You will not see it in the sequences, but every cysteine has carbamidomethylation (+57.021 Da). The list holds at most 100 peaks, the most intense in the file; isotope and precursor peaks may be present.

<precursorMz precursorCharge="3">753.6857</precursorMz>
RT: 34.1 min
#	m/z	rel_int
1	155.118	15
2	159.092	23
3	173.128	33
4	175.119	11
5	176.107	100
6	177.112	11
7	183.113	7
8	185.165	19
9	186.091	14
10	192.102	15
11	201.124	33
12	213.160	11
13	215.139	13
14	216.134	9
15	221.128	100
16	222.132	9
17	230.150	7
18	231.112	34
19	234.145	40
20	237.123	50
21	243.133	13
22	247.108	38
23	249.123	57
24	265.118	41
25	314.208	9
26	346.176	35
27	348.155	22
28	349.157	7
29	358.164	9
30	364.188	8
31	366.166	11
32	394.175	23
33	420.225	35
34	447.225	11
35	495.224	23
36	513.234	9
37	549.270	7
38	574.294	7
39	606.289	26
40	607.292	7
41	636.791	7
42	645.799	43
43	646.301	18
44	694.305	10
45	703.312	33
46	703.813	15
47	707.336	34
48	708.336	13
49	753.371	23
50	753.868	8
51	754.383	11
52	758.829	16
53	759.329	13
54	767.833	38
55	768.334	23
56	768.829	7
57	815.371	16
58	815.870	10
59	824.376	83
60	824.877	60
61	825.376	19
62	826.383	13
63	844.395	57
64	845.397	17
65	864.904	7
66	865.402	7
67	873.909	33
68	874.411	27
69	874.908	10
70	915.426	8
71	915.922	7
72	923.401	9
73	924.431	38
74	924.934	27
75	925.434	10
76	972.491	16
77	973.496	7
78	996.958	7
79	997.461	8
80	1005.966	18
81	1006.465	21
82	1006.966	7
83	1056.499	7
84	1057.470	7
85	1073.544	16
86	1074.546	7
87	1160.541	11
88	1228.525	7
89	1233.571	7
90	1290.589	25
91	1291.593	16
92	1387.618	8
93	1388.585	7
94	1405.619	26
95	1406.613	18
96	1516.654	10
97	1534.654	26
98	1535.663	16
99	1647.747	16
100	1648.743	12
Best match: FTYTVLEDGCTKHTGEWSK
Reliability: high
Competing matches: none in contention
Formula: C100H147N25O33S; Monoisotopic mass: 2258.0314 Da; Precursor mass error: +1.7 ppm; Taxon: Homo sapiens; Neutral mass: 2258.035 Da; Residues the ladder does not order: S18-K19
Identified fragments: 159.09: W immonium; 173.13: internal-TV-28; 183.11: internal-TV-18; 185.17: internal-VL-28; 201.12: internal-TV; 213.16: internal-VL; 215.14: internal-LE-28; 216.13: y2-18; 221.13: a2; 222.13: a2+i; 230.15: internal-TK; 231.11: b2-18; 234.15: y2; 237.12: internal-TY-28; 243.13: internal-LE; 247.11: internal-TY-18; 249.12: b2; 265.12: internal-TY; 314.21: internal-TVL; 346.18: internal-YTV-18; 348.16: internal-TYT-18; 349.16: internal-TYT-18+i; 358.16: internal-LED; 364.19: internal-YTV; 366.17: internal-TYT; 394.18: b3-18; 420.23: y3; 495.22: b4-18; 513.23: b4; 549.27: y4; 606.29: y5; 607.29: y5+i; 636.79: y11-18(2+); 645.80: y11(2+); 646.30: y11(2+)+i; 694.31: y12-18(2+); 703.31: y12(2+); 703.81: y12(2+)+i; 707.34: y6; 708.34: y6+i; 758.83: y13-18(2+); 759.33: y13-18(2+)+i; 767.83: y13(2+); 768.33: y13(2+)+i; 768.83: y13(2+)+2i; 815.37: y14-18(2+); 815.87: y14-18(2+)+i; 824.38: y14(2+); 824.88: y14(2+)+i; 825.38: y14(2+)+2i; 844.40: y7; 845.40: y7+i; 864.90: y15-18(2+); 865.40: y15-18(2+)+i; 873.91: y15(2+); 874.41: y15(2+)+i; 874.91: y15(2+)+2i; 915.43: y16-18(2+); 915.92: y16-18(2+)+i; 924.43: y16(2+); 924.93: y16(2+)+i; 925.43: y16(2+)+2i; 972.49: y8; 973.50: y8+i; 996.96: y17-18(2+); 997.46: y17-18(2+)+i; 1005.97: y17(2+); 1006.47: y17(2+)+i; 1006.97: y17(2+)+2i; 1056.50: y18(2+); 1073.54: y9; 1074.55: y9+i; 1233.57: y10; 1290.59: y11; 1291.59: y11+i; 1387.62: y12-18; 1388.59: y12-17; 1405.62: y12; 1406.61: y12+i; 1516.65: y13-18; 1534.65: y13; 1535.66: y13+i; 1647.75: y14; 1648.74: y14+i

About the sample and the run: Sample: Homo sapiens. Recorded for this sample: strain: primary adipose-derived stem cells; medium: StemPro E8 serum- and albumin-free medium; time: 24 h preconditioning; method: nanoUPLC C18 reversed phase, Q Exactive Plus, positive mode, label-free. Enzyme: trypsin. Spectra were acquired by HCD fragmentation.